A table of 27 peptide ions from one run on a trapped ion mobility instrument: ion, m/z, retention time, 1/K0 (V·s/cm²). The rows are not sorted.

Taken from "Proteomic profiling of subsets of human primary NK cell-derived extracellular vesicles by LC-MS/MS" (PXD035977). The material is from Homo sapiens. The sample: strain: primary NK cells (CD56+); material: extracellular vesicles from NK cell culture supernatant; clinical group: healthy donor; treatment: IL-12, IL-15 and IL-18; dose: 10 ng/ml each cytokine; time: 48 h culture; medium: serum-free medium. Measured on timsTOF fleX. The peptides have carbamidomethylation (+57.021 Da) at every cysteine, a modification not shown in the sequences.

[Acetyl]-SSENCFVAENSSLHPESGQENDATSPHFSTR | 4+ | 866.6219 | 25.4 min | 1.058
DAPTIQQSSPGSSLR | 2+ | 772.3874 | 17.2 min | 1.013
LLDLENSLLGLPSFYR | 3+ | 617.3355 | 57.5 min | 0.923
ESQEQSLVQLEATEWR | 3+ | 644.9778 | 35.3 min | 0.901
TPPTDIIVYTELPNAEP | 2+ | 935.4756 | 48.2 min | 1.146
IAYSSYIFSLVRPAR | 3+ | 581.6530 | 40.9 min | 0.879
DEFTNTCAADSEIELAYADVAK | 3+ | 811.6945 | 44.1 min | 1.046
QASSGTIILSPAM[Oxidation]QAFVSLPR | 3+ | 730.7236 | 44.1 min | 0.975
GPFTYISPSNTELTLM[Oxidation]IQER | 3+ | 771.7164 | 43.1 min | 1.014
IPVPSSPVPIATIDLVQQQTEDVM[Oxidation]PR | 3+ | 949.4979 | 51.2 min | 1.163
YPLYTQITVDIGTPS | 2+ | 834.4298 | 47.2 min | 1.084
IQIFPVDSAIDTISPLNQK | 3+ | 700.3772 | 51.3 min | 0.946
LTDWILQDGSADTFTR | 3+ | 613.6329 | 40.0 min | 0.894
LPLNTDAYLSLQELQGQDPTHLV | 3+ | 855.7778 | 53.5 min | 1.091
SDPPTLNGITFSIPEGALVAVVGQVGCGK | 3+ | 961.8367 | 59.6 min | 1.177
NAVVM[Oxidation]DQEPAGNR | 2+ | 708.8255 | 9.1 min | 0.928
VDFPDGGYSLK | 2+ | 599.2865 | 26.6 min | 0.903
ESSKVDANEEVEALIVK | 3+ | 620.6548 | 27.6 min | 0.898
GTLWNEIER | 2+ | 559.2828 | 26.5 min | 0.885
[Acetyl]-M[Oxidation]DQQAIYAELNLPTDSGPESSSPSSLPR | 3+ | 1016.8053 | 46.4 min | 1.053
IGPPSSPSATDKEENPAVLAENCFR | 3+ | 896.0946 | 29.0 min | 0.998
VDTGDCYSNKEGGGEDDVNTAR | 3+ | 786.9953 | 10.4 min | 0.897
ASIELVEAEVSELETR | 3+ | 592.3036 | 44.8 min | 0.852
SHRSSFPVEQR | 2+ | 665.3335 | 32.9 min | 0.981
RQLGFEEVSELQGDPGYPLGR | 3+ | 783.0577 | 34.1 min | 0.918
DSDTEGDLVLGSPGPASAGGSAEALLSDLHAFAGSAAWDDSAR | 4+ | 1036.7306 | 59.0 min | 1.131
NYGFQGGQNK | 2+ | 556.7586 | 9.2 min | 0.856